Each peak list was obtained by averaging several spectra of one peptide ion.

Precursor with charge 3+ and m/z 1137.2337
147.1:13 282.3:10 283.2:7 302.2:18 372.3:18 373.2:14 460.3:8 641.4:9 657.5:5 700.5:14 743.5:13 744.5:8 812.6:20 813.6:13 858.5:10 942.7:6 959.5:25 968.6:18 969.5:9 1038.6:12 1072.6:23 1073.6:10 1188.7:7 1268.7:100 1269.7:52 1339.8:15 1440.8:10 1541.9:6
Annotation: 147.1 [y1] | 372.3 [y4] | 743.5 [y7] | 858.5 [y8] | 959.5 [y9] | 1268.7 [y12] | 1339.8 [y13] | 1440.8 [y14] | 700.5 [b7] | 1541.9 [b16] | 1072.6 [y10 or b11] | 1269.7 [y12 iso1]
Top candidate: IAM(+15.99)TAPVITTGGGEPEPIAM(+15.99)TAPVITDDQQAPGK
Assignment confidence: 0.90
PTMs: oxidation on M3 and oxidation on M20 | Elemental formula: C146H241N37O52S2 | Matched intensity: 63% | Order not shown by the fragments: I1-V7, I8-E16, P17-M20, P23-I25, D28-Q30, A31-G33

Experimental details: The sample comes from Zea mays. For these spectra the fragmentation method was HCD. Fragment masses are of low resolution, good to about 0.5 m/z.